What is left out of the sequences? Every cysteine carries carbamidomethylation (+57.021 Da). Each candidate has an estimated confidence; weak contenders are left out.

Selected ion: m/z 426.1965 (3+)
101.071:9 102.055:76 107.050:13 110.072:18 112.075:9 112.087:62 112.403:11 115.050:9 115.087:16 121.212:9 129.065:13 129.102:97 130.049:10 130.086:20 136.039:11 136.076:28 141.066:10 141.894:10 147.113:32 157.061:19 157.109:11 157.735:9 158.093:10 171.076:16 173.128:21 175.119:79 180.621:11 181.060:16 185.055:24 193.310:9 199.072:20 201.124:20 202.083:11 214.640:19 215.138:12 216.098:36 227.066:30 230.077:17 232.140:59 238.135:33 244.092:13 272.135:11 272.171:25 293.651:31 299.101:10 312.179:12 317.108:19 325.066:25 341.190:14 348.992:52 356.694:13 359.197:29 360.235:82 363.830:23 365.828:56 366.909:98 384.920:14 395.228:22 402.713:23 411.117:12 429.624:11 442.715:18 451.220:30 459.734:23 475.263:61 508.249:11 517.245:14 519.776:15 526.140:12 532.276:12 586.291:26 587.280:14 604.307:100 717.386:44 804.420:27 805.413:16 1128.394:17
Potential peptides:
#1 NEDNSLEDKGR [99%]
Mods: none
Theoretical neutral mass: 1275.5691 Da
Cleavages seen: 9 of 10
From protein: MAX gene-associated protein (MGA, Q8IWI9)
Taxon: Homo sapiens
Measured neutral mass: 1275.568 Da
Labelled peaks: {"604.307": "y5+", "360.235": "y3+", "175.119": "y1+", "102.055": "immonium E", "112.087": "immonium R-NH3", "475.263": "y4+", "232.140": "y2+", "717.386": "y6+", "216.098": "a2+", "238.135": "y4++", "293.651": "y5-H2O++", "227.066": "b2-NH3+", "451.220": "y8-NH3++", "359.197": "y6++", "804.420": "y7+", "586.291": "y5-H2O+", "402.713": "y7++", "459.734": "y8++", "317.108": "DNS internal", "517.245": "y9++", "587.280": "y5-NH3+", "244.092": "b2+", "180.621": "y3++", "508.249": "y9-H2O++", "157.109": "y1-H2O+", "158.093": "y1-NH3+"}

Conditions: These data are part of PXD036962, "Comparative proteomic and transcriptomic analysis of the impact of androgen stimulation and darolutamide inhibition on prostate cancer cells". Organism of origin: Homo sapiens. Experimental condition: strain: VCaP; material: prostate cancer cell line. The enzyme used for digestion was trypsin. Which instrument and fragmentation? Q Exactive Plus and HCD.